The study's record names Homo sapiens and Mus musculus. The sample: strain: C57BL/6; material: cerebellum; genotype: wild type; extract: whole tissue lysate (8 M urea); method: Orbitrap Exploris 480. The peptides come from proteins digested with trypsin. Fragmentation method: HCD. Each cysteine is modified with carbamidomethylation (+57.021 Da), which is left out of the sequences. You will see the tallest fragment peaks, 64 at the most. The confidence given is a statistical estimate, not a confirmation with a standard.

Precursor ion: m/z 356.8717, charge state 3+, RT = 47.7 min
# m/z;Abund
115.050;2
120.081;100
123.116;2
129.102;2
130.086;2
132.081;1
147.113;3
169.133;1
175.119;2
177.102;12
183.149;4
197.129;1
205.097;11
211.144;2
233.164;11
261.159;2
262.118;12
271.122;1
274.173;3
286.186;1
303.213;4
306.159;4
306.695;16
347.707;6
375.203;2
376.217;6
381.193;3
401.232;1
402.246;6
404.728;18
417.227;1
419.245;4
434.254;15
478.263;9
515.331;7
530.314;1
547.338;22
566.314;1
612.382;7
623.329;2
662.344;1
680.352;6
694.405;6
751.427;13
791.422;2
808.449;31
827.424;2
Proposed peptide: IFGGFLMRK
P(correct): 0.99
Molecular formula: C51H81N13O10S
Monoisotopic mass: 1067.5950 Da
Precursor mass error: -1.6 ppm
Backbone bonds with an ion: 8 of 8
Precursor neutral mass: 1067.593 Da
Marked peaks: 120.081 immonium F; 808.449 y7; 547.338 y4; 404.728 y7^2+; 434.254 y3; 751.427 y6; 177.102 FG-28 internal; 262.118 FGG internal; 233.164 a2; 205.097 FG internal; 478.263 y8^2+; 694.405 y5; 376.217 y6^2+; 347.707 y5^2+; 303.213 y2; 274.173 y4^2+; 147.113 y1; 129.102 y1-18; 130.086 y1-17; 261.159 b2; 115.050 GG internal; 791.422 y7-17; 375.203 b4; 530.314 y4-17; 417.227 y3-17; 286.186 y2-17; 401.232 LMR internal